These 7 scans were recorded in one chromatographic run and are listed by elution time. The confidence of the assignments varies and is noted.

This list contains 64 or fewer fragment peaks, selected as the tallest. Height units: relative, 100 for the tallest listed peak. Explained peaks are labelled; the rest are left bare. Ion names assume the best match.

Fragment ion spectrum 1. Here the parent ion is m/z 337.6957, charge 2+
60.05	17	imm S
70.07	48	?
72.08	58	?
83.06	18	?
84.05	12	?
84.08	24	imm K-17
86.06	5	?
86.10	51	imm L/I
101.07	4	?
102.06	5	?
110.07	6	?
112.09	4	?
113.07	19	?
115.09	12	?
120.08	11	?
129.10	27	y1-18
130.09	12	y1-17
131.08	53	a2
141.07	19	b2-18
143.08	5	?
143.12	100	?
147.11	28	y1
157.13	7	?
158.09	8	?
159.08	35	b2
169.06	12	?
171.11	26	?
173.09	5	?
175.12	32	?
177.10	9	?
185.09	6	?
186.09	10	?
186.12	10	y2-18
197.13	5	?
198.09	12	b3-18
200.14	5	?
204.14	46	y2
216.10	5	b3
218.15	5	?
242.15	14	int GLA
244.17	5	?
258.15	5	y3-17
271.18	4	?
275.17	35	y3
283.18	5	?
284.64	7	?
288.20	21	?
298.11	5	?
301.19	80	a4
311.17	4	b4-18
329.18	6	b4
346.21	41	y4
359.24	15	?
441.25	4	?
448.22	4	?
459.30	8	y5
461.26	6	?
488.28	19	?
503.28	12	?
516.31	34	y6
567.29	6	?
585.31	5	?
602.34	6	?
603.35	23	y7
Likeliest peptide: ASGLAAGK [99%]
Mass error: +1.4 ppm; Explained intensity: 51%; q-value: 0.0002; Source protein: Trifunctional purine biosynthetic protein adenosine-3 (GART, P22102); Protein positions: 149-156

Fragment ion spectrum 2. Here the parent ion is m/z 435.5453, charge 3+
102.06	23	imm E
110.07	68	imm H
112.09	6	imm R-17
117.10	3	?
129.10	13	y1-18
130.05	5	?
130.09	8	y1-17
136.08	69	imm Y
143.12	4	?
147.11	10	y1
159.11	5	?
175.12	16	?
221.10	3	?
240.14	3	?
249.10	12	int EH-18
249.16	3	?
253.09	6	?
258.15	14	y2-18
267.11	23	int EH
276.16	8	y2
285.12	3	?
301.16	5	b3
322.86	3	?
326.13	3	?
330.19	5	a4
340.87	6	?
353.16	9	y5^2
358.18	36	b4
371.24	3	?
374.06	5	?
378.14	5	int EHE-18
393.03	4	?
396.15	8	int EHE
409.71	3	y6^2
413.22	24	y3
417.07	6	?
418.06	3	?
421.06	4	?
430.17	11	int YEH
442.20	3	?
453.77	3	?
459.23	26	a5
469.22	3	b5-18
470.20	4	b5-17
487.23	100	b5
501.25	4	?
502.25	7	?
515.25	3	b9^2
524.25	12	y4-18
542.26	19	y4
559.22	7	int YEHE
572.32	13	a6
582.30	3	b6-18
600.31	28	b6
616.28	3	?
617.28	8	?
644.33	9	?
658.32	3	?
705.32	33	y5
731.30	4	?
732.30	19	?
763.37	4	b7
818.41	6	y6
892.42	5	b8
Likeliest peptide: RGSGELYEHEK [99%]
Mass error: -1.2 ppm; Explained intensity: 80%; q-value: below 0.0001; Source protein: Phosphatidylinositol 4,5-bisphosphate 3-kinase catalytic subunit delta isoform (PIK3CD, O00329); Protein positions: 518-528

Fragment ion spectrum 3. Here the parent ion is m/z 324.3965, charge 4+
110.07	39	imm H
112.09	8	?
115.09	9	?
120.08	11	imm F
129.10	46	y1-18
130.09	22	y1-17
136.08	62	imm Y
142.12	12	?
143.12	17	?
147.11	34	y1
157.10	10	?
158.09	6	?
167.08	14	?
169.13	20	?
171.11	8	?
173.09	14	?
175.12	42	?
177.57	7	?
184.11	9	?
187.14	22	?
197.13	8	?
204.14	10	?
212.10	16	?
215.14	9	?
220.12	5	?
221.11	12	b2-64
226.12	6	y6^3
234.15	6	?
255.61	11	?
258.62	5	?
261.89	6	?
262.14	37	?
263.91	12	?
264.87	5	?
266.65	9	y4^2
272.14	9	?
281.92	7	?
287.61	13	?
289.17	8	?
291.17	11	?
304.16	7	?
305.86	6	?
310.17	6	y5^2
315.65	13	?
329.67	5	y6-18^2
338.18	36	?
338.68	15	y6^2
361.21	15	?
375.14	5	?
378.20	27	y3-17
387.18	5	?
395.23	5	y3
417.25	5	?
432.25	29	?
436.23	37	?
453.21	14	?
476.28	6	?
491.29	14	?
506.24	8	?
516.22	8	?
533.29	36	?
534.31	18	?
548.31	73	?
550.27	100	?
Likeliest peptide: HM[+15.9949]NGYGSHTFK [75%]

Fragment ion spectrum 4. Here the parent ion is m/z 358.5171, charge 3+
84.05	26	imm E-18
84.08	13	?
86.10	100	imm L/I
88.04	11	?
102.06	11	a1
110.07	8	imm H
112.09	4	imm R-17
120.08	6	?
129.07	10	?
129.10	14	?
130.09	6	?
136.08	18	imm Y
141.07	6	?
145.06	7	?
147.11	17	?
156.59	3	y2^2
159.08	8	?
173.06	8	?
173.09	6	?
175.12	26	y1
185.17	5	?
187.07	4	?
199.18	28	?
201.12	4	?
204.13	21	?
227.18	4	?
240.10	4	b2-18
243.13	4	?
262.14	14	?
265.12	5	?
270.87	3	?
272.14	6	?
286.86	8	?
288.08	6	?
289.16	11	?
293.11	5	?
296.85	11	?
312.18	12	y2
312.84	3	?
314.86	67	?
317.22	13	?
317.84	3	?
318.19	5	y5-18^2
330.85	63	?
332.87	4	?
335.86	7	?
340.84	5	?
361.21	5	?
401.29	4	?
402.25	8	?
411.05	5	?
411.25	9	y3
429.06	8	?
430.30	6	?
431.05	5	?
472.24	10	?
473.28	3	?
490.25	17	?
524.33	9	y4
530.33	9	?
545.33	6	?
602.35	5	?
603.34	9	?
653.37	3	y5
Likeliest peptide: EQYELVHR [80%]
Likely co-fragmented peptide: DGDILGK, charge 2, m/z 359.19; its peaks: y1 147.11, b2 173.06, y2 204.13, b3 288.08, y3 317.22, y4 430.30, y5 545.33

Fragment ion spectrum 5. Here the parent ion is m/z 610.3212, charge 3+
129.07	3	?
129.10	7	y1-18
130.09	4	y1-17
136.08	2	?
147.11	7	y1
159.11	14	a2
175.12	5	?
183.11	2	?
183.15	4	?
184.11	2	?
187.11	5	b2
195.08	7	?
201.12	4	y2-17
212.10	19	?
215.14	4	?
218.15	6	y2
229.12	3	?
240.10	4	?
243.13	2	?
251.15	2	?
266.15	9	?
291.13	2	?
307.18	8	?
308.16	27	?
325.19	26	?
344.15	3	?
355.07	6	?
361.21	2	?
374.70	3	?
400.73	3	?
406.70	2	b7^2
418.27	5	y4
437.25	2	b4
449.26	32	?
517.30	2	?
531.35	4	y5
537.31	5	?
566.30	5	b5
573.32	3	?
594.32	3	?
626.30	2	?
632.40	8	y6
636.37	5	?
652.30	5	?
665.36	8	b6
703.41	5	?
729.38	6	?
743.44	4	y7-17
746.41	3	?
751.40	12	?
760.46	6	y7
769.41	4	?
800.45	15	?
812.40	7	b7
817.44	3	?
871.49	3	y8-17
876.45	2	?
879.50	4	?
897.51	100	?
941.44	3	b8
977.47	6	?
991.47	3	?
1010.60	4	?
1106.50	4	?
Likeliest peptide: SVLHEVM[+15.9949]EQQTLSIAK [99%]
Mass error: +0.9 ppm; Explained intensity: 22%; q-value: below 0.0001; Source protein: DNA replication licensing factor MCM4 (MCM4, P33991); Protein positions: 585-600

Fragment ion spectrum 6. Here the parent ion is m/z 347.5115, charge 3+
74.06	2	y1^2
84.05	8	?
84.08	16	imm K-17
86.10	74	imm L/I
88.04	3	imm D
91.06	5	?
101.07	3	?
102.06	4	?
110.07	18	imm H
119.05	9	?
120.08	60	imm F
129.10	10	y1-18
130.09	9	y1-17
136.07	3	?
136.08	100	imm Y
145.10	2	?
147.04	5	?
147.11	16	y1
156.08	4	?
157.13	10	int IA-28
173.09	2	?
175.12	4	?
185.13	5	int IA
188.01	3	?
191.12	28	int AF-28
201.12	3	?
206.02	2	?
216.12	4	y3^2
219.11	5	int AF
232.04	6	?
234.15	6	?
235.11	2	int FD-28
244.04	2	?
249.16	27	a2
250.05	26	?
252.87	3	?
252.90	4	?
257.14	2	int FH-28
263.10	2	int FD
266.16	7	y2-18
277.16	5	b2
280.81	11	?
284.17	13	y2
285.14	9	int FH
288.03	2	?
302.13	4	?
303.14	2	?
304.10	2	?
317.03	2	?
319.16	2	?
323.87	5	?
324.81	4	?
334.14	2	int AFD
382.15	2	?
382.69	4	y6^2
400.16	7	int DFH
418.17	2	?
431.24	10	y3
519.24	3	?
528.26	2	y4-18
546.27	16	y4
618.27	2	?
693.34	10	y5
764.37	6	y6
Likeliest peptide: YIAFDFHK [99%]
Mass error: -0.0 ppm; Explained intensity: 77%; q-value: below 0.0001; Source protein: Phosphatidylinositol-3-phosphatase SAC1 (SACM1L, Q9NTJ5); Protein positions: 335-342

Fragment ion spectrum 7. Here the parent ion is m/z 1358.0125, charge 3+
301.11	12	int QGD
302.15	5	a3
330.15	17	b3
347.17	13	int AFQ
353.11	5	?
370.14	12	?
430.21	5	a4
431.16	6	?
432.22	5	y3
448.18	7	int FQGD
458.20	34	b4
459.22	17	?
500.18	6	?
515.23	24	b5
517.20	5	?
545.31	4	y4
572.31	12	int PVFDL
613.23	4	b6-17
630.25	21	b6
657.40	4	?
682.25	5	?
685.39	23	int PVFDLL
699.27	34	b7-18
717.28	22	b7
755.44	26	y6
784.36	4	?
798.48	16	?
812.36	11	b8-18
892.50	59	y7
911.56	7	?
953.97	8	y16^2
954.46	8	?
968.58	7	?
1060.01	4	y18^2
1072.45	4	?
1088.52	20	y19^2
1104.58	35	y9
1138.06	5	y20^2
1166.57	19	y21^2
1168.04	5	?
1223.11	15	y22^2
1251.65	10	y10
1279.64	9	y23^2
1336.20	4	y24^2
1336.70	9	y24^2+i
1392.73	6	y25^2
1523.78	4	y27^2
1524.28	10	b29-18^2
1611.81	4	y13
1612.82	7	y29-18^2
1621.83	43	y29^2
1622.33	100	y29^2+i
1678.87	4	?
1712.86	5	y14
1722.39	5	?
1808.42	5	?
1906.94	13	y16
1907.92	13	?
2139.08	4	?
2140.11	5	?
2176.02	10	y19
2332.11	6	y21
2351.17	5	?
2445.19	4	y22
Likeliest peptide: [-17.0265]-QAFQGDSIPVFDLLILGVGPDGHTC[+57.0215]SLFPDHPLLQER [99%]
Mass error: -1.1 ppm; Explained intensity: 82%; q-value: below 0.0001; Source protein: 6-phosphogluconolactonase (PGLS, O95336); Protein positions: 132-168

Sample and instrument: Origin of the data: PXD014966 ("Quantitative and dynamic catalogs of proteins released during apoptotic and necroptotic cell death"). In terms of species, the sample is from Homo sapiens. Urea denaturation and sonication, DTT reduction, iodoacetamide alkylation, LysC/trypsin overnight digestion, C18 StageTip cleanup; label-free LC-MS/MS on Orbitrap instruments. Sample conditions: time: 7 h; method: label-free. The peptides come from proteins digested with trypsin. Dissociation method: HCD.